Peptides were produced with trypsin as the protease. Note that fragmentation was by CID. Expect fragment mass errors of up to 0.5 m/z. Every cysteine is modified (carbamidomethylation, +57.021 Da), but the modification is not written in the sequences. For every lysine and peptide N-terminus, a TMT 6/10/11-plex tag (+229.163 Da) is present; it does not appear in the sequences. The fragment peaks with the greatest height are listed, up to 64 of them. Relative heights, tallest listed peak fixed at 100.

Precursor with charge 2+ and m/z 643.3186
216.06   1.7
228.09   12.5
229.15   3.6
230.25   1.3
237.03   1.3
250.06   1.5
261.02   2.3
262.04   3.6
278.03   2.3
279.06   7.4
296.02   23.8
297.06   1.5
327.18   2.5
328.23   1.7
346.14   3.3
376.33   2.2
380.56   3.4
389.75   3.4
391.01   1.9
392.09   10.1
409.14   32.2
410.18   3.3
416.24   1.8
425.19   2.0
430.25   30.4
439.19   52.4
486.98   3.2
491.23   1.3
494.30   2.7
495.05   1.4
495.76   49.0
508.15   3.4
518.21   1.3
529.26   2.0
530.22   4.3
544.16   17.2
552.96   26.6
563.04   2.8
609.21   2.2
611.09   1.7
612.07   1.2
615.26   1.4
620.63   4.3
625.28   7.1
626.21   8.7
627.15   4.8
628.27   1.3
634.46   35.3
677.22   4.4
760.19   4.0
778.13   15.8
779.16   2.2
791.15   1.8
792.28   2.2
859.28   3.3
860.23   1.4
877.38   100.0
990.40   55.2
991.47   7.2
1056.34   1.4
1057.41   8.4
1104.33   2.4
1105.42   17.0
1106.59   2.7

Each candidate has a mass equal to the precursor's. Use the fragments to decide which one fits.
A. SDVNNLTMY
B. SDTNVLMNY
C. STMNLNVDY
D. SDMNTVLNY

Which one? D, SDMNTVLNY. Counting the matched b and y ions gives 1 for A, 4 for B, 2 for C and 10 for D.

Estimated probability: 99%
Ions assigned:
278.03 → y2-H2O
279.06 → y2-NH3
296.02 → y2
392.09 → y3-NH3
409.14 → y3
410.18 → y3 M+1
508.15 → y4
563.04 → b3
609.21 → y5
634.46 → p-H2O++
677.22 → b4
760.19 → b5-H2O
778.13 → b5
779.16 → b5 M+1
859.28 → b6-H2O
877.38 → b6
990.40 → b7
991.47 → b7 M+1
1104.33 → b8